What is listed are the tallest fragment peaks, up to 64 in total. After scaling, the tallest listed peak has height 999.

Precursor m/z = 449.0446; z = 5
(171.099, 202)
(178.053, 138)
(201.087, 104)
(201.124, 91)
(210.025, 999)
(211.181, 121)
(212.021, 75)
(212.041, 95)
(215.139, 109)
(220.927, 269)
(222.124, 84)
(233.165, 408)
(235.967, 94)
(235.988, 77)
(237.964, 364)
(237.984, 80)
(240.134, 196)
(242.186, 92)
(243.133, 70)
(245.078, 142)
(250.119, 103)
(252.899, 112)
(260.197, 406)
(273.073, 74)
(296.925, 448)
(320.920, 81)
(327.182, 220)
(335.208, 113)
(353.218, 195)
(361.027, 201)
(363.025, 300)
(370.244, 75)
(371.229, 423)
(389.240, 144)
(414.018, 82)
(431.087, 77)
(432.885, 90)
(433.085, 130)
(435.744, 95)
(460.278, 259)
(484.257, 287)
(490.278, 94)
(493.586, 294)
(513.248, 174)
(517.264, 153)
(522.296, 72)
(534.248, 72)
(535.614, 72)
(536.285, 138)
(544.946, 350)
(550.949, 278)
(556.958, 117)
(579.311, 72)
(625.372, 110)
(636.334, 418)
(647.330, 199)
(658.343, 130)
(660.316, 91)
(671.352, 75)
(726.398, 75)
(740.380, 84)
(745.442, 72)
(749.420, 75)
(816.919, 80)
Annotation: y2+ +IK (260.197) | y3+ +E (389.240) | y4+ +A (460.278) | y7+ +ATI (745.442) | y9++ +PH (490.278) | b3+ +EKL (371.229) | b14+++ (556.958) | y2-H2O+ (242.186) | y4-NH3++ (222.124) | b2-H2O+ (240.134) | b3-H2O+ (353.218) | b4-H2O+ (513.248) | b5-H2O+ (660.316) | b11-H2O++ (671.352) | b12-NH3++ (740.380)
Proposed peptide: EKLC(+57.02)FLDKVEPHATIAEIK, probable, 90%
Modifications: carbamidomethylation on C4 | Molecular formula: C101H165N25O30S | Theoretical neutral mass: 2240.1875 Da | Precursor mass error: -0.4 ppm | Protein's organism: Homo sapiens | Measured neutral mass: 2240.187 Da

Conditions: The sample derives from Homo sapiens. Sample details: material: reconstructed human epidermis. Digestion: trypsin. Tandem mass spectra were obtained on Q Exactive HF.